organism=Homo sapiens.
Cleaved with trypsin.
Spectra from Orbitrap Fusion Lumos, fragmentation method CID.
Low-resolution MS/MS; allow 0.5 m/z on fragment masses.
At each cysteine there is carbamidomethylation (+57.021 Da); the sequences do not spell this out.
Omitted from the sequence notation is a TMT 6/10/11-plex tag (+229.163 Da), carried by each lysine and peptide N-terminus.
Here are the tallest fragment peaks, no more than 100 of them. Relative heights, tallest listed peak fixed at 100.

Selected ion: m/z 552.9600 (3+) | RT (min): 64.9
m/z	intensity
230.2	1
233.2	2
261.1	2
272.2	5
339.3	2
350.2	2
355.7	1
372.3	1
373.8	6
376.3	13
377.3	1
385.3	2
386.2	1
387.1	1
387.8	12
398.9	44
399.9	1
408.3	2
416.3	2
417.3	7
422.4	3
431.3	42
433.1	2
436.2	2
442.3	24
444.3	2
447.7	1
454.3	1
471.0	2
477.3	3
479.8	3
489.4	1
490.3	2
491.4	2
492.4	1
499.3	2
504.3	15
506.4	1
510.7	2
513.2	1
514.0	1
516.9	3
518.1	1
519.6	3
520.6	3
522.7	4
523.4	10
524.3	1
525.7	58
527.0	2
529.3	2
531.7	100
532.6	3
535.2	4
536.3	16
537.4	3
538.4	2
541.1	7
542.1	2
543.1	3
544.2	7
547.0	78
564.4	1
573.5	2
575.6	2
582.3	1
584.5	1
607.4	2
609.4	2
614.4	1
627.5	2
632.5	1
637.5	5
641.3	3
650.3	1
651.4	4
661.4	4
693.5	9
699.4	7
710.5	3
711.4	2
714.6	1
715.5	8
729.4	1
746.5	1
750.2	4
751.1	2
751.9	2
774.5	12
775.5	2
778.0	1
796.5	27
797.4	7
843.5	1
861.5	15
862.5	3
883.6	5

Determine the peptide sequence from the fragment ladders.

Precursor (3+) at m/z 552.9600: neutral mass 1655.858 Da.

y-ion ladder, read starting at the C-terminus, from H2O plus a proton (19.018):
y1 376.3: +357.3 = K(+229.16)
y2 536.3: +160.0 = C(+57.02)
y3 699.4: +163.1 = Y
y4 796.5: +97.1 = P
y5 883.6: +87.1 = S
Whole peptide (MH+) minus the last y ion: 773.3 = residues left unassigned

Stepping through the b ions from the N-terminus, beginning from a proton (1.007):
b2 490.3: +489.3 = perhaps E + M, or F + L/I, or L/I + M(+15.99), or P + Y, after taking off the terminal +229.16 (order unknown)
b3 637.5: +147.2 = F
b4 774.5: +137.0 = H
b5 861.5: +87.0 = S

Reading, N- to C-terminus: {489.3}FHSPYCK (unresolved stretches are given as masses).

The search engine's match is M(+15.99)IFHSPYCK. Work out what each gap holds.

489.3 Da is (+229.16)-M(+15.99)I, whose residues add up to 489.282.
Calculated mass 1655.857 Da; observed 1655.858 Da.

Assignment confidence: 99%
Matched peaks: [(376.3, "y1+"), (387.8, "b4++"), (398.9, "y4++"), (431.3, "b5++"), (442.3, "y5++"), (479.8, "b6++"), (490.3, "b2+"), (536.3, "y2+"), (537.4, "y2+ isotope"), (547.0, "precursor-H2O+++"), (637.5, "b3+"), (699.4, "y3+"), (774.5, "b4+"), (775.5, "b4+ isotope"), (796.5, "y4+"), (797.4, "y4+ isotope"), (861.5, "b5+"), (862.5, "b5+ isotope"), (883.6, "y5+")]